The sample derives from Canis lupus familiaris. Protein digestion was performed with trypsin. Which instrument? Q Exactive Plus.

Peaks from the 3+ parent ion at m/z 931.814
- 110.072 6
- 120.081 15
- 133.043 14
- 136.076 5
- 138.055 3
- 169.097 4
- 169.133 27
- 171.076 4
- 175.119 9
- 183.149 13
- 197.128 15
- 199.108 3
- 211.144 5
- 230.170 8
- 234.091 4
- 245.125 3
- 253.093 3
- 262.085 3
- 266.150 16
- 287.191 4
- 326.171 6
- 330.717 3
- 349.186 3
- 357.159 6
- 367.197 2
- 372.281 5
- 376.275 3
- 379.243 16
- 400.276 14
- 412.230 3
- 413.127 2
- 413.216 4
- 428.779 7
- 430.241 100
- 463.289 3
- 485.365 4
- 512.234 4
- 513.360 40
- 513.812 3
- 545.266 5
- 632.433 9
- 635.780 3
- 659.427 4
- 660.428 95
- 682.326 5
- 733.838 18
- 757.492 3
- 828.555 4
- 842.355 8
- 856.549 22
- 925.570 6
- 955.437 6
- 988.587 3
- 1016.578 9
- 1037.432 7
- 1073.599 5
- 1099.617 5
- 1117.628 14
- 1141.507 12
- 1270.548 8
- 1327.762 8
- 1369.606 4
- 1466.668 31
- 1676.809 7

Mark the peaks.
[(175.119, "y1"), (430.241, "y4"), (545.266, "y5"), (682.326, "y6"), (842.355, "y7"), (955.437, "y8"), (1141.507, "y10"), (1270.548, "y11"), (635.780, "y11^2"), (1369.606, "y12"), (1466.668, "y13"), (733.838, "y13^2"), (1676.809, "y15"), (287.191, "b1"), (400.276, "b2"), (513.360, "b3"), (660.428, "b4"), (856.549, "b6"), (1016.578, "b7"), (1117.628, "b8"), (1327.762, "b10"), (245.125, "y2-NH3"), (412.230, "y4-H2O"), (413.216, "y4-NH3"), (1099.617, "b8-H2O"), (372.281, "a2"), (485.365, "a3"), (632.433, "a4"), (828.555, "a6"), (988.587, "a7"), (169.097, "internal PA"), (169.133, "internal PV-CO"), (183.149, "internal PL-CO"), (197.128, "internal PV"), (199.108, "internal TP"), (211.144, "internal PL"), (234.091, "internal C(cam)T-CO"), (253.093, "internal HD"), (262.085, "internal C(cam)T"), (326.171, "internal PVE"), (357.159, "internal PVC(cam)"), (413.127, "internal C(cam)HD"), (512.234, "internal PVEGE"), (110.072, "Imm-H"), (120.081, "Imm-F"), (133.043, "Imm-C(cam)"), (230.170, "whole tag")]

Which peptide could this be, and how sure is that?
(tmt)-GLLFPVC(cam)TPLPVEGELC(cam)HDPASR
Estimated confidence: 99%

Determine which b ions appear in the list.
b1, b2, b3, b4, b6, b7, b8 and b10.